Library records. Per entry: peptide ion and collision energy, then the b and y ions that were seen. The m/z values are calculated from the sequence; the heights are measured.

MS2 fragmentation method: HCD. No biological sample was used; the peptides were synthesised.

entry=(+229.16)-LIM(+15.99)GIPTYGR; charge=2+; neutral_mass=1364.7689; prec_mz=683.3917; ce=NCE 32
175.119; 9600 y1 / 232.140; 800 y2 / 343.254; 10000 b1 / 395.204; 900 y3 / 456.338; 5801 b2 /
496.251; 300 y4 / 593.304; 4800 y5 / 603.374; 1100 b3 / 660.395; 2400 b4 / 706.388; 500 y6 /
763.410; 3301 y7 / 773.479; 5898 b5 / 910.445; 2000 y8 / 971.580; 1300 b7 / 1023.529; 2900 y9 /
1191.665; 2400 b9

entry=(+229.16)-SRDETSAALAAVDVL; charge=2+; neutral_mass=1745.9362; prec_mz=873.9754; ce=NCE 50
132.102; 500 y1 / 231.170; 1300 y2 / 317.202; 1300 b1 / 473.303; 1300 b2 / 488.749; 10000 b7^2 /
524.267; 8599 b8^2 / 580.809; 1600 b9^2 / 588.330; 1500 b3 / 717.373; 800 b4 / 905.453; 1700 b6 /
976.490; 3401 b7 / 1047.527; 3401 b8 / 1160.611; 600 b9

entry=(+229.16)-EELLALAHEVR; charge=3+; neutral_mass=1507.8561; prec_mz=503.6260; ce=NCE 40
175.119; 2600 y1 / 270.648; 3601 y4^2 / 274.187; 3899 y2 / 306.167; 1100 y5^2 / 359.213; 1300 b1 /
362.709; 300 y6^2 / 398.227; 200 y7^2 / 403.230; 2300 y3 / 488.255; 7900 b2 / 540.289; 3799 y4 /
601.339; 10000 b3 / 611.326; 5400 y5 / 714.424; 6299 b4 / 724.410; 2100 y6 / 785.461; 4800 b5 /
795.447; 2100 y7 / 898.545; 500 b6 / 908.531; 300 y8 / 969.582; 200 b7

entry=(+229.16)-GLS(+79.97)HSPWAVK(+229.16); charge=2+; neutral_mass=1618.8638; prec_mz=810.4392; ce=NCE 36
287.192; 4800 b1 / 376.276; 10000 y1 / 400.276; 3899 b2 / 475.344; 4600 y2 / 546.381; 3999 y3 /
732.461; 1400 y4 / 829.513; 7100 y5 / 916.545; 2100 y6 / 1053.604; 400 y7

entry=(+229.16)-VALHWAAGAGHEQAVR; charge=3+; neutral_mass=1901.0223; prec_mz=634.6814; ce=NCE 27
175.119; 1428 y1 / 325.713; 5000 b4^2 / 370.196; 1428 y6^2 / 398.707; 714 y7^2 / 418.753; 6431 b5^2 /
454.271; 10000 b6^2 / 462.736; 714 y9^2 / 489.790; 5000 b7^2 / 498.254; 1428 y10^2 / 513.360; 2142 b3 /
518.300; 3572 b8^2 / 533.773; 1428 y11^2 / 553.819; 2142 b9^2 / 582.330; 1428 b10^2 / 602.326; 1428 y5 /
626.813; 4285 y12^2 / 650.419; 6431 b4 / 715.381; 714 b12^2 / 739.385; 1428 y6 / 796.406; 2856 y7 /
864.463; 714 b15^2 / 867.443; 714 y8 / 924.465; 3572 y9 / 995.502; 3572 y10 / 1066.539; 2856 y11

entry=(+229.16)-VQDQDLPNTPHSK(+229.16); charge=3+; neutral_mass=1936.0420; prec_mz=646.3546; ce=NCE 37
300.687; 2900 y3^2 / 329.239; 1200 b1 / 349.213; 2200 y4^2 / 376.276; 1700 y1 / 399.737; 300 y5^2 /
457.297; 900 b2 / 463.308; 4900 y2 / 505.285; 1100 y7^2 / 561.827; 500 y8^2 / 572.324; 1899 b3 /
600.367; 2400 y3 / 697.419; 5898 y4 / 700.383; 700 b4 / 798.467; 200 y5 / 815.410; 10000 b5 /
912.510; 400 y6 / 928.494; 5098 b6 / 1009.563; 1300 y7 / 1139.589; 600 b8 / 1240.637; 400 b9

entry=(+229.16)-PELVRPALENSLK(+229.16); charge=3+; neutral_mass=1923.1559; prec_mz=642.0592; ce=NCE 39
376.276; 10000 y1 / 412.763; 1300 b5^2 / 456.266; 6802 b2 / 489.360; 2800 y2 / 496.808; 500 b7^2 /
550.829; 400 y8^2 / 553.350; 500 b8^2 / 569.350; 9502 b3 / 576.392; 3301 y3 / 617.871; 1400 b9^2 /
628.880; 500 y9^2 / 668.418; 4199 b4 / 674.893; 1100 b10^2 / 678.414; 400 y10^2 / 690.435; 3501 y4 /
718.409; 1100 b11^2 / 734.956; 1400 y11^2 / 774.951; 400 b12^2 / 799.477; 500 y12^2 / 819.477; 2500 y5 /
824.519; 500 b5 / 921.572; 300 b6 / 932.561; 1300 y6 / 1003.599; 1000 y7 / 1100.651; 3999 y8 /
1234.736; 500 b9 / 1348.779; 700 b10 / 1435.811; 400 b11 / 1548.895; 400 b12

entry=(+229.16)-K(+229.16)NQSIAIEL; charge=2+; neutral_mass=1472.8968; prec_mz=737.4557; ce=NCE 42
132.102; 300 y1 / 261.145; 100 y2 / 458.784; 10000 b4^2 / 515.326; 5698 b5^2 / 550.845; 4900 b6^2 /
587.428; 400 b1 / 607.387; 400 b7^2 / 671.908; 200 b8^2 / 701.471; 200 b2 / 829.530; 300 b3 /
916.562; 600 b4 / 1029.646; 300 b5 / 1100.683; 300 b6

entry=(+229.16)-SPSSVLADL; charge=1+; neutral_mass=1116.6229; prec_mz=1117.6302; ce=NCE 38
247.129; 400 y2 / 317.202; 8599 b1 / 318.166; 200 y3 / 414.255; 200 b2 / 501.287; 2400 b3 /
530.318; 200 y5 / 588.319; 10000 b4 / 687.387; 6299 b5 / 800.472; 3501 b6 / 801.435; 200 y8 /
871.509; 900 b7 / 986.536; 1899 b8

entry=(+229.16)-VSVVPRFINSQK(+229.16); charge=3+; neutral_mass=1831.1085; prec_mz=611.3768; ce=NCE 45
296.187; 100 y3^2 / 329.239; 3899 b1 / 376.276; 4099 y1 / 416.271; 6899 b2 / 434.284; 900 b6^2 /
504.334; 1500 y2 / 507.819; 100 b7^2 / 515.339; 10000 b3 / 591.366; 2700 y3 / 609.861; 700 y8^2 /
614.407; 9600 b4 / 621.382; 300 b9^2 / 659.396; 300 y9^2 / 664.898; 100 b10^2 / 705.409; 3101 y4 /
708.930; 100 y10^2 / 711.460; 200 b5 / 728.927; 200 b11^2 / 752.446; 900 y11^2 / 818.493; 1000 y5 /
965.562; 1000 y6 / 1218.716; 500 y8 / 1503.885; 700 y11